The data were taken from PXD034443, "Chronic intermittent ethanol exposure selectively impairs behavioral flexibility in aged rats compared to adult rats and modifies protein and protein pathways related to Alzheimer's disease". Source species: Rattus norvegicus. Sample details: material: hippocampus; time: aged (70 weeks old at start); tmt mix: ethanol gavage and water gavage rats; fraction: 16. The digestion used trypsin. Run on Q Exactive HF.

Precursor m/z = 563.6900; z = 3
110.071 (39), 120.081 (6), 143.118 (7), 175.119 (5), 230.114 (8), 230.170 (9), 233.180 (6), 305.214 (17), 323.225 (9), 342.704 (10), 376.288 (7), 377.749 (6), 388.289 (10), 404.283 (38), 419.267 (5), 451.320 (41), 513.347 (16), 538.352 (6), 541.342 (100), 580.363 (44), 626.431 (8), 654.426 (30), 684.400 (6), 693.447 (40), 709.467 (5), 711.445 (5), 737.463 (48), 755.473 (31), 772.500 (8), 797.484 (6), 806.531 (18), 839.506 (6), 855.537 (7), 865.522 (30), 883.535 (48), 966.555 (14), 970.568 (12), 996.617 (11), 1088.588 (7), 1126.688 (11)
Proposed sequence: (+304.21)-VHLTQLLEK(+304.21) (confident, 99%)
Error: -0.0 ppm; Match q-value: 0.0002; Measured neutral mass: 1688.048 Da
Fragment annotation: y1 (451.320), y2 (580.363), y3 (693.447), y4 (806.531), b1 (404.283), b2 (541.342), b3 (654.426), b4 (755.473), b5 (883.535), b6 (996.617), b4-H2O (737.463), b5-H2O (865.522), a1 (376.288), a2 (513.347), a3 (626.431), a5 (855.537), internal TQ (230.114), immonium H (110.071), cleaved tag (305.214)